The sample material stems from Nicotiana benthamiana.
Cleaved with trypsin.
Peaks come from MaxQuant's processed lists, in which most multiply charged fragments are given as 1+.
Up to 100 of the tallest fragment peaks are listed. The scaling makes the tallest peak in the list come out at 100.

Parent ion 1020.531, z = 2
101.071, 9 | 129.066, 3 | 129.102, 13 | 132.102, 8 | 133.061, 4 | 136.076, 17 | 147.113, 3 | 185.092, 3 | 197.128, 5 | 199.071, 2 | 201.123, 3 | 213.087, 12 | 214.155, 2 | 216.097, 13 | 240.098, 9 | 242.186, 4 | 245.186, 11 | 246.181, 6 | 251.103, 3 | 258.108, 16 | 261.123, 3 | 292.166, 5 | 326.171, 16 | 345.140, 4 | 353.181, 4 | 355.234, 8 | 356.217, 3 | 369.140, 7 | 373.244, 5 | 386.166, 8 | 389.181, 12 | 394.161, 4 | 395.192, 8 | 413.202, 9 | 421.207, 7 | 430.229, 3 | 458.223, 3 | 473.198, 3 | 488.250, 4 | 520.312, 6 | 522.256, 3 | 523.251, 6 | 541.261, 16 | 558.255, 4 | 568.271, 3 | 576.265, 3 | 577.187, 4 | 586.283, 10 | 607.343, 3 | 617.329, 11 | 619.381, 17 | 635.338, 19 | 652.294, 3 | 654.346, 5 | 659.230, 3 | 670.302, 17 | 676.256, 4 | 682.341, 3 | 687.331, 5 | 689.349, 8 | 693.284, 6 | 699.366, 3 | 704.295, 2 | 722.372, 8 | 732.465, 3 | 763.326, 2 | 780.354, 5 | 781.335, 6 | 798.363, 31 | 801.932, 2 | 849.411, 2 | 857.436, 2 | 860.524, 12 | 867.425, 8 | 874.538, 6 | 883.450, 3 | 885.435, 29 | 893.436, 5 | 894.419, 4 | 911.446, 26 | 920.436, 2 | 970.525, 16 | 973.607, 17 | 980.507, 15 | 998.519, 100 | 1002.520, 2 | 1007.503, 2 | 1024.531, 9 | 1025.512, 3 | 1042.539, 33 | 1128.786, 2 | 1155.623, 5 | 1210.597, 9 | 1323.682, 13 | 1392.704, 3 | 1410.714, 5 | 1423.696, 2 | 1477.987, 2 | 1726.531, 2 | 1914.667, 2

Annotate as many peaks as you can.
b8 998.519, y9 1042.539, b7 885.435, b5 635.338, internal PDLSQE 670.302, imm(Y) 136.076, a8 970.525, internal LPD 326.171, internal QE 258.108, internal PDLSQ 541.261, b8-H2O 980.507, internal SQ 216.097, b11 1323.682, internal PD 213.087, y2 245.186, b5-H2O 617.329, b10 1210.597, y9-H2O 1024.531, imm(Q) 101.071, internal PDLS 413.202, internal QE-H2O 240.098, internal QEQ 386.166, b6 722.372, y3-H2O 355.234, y1 132.102, b7-H2O 867.425, b3 421.207, b2 292.166, b12 1410.714, y3 373.244, y10 1155.623, internal YET 394.161, internal SQE 345.140, y3-NH3 356.217, internal SY 251.103, internal PD-CO 185.092, internal SQEQ 473.198, a5 607.343, b12-H2O 1392.704, internal LS 201.123, y6-H2O 699.366, b4 522.256, y9-NH3 1025.512, internal LSQE 458.223, a7 857.436

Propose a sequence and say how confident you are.
KYETLSYLPDLSQEQLL (99%)

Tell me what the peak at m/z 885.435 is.
m/z 885.435 corresponds to b7, i.e. the first 7 residues (KYETLSY), charge 1+.

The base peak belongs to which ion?
The signal at m/z 998.519 corresponds to b8, namely the first 8 residues (KYETLSYL), charge 1+.

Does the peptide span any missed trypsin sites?
1, namely after K1.

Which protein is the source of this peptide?
Ribulose bisphosphate carboxylase small subunit, chloroplastic 1 (RBCS1, P69250, Nicotiana sylvestris), residues 68 to 84; number of other genes with the same peptide: 3.